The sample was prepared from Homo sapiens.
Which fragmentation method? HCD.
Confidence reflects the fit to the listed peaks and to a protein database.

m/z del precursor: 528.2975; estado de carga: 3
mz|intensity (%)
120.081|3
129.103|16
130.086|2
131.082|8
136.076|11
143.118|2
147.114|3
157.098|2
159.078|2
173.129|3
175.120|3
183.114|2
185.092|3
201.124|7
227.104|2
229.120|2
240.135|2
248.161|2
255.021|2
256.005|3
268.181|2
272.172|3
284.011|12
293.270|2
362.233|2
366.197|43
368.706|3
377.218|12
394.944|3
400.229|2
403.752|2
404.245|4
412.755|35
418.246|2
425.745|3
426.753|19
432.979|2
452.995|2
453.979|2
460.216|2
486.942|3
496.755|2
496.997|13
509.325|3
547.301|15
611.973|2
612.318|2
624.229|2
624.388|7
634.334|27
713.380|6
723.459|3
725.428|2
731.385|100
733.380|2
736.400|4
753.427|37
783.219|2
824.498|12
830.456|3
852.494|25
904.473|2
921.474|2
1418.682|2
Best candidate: KRLPEEVPSFQPR
Assignment confidence: almost certain
Alternative assignments: none found
Source protein: Villin-like protein (VILL, O15195)
Order taken from the database: K1-E5
Labelled peaks: 120.081 [imm F]; 157.098 [int(PS-CO)]; 175.120 [y1]; 185.092 [int(PS)]; 201.124 [int(EV-CO)]; 227.104 [int(PE)]; 229.120 [int(EV)]; 268.181 [b2-NH3]; 272.172 [y2]; 366.197 [y6(2+)]; 368.706 [b6-NH3(2+)]; 377.218 [b6(2+)]; 400.229 [y3]; 426.753 [b7(2+)]; 547.301 [y4]; 624.388 [b5]; 634.334 [y5]; 713.380 [y6-H2O]; 731.385 [y6]; 736.400 [b6-NH3]; 753.427 [b6]; 824.498 [a7]; 830.456 [y7]; 852.494 [b7]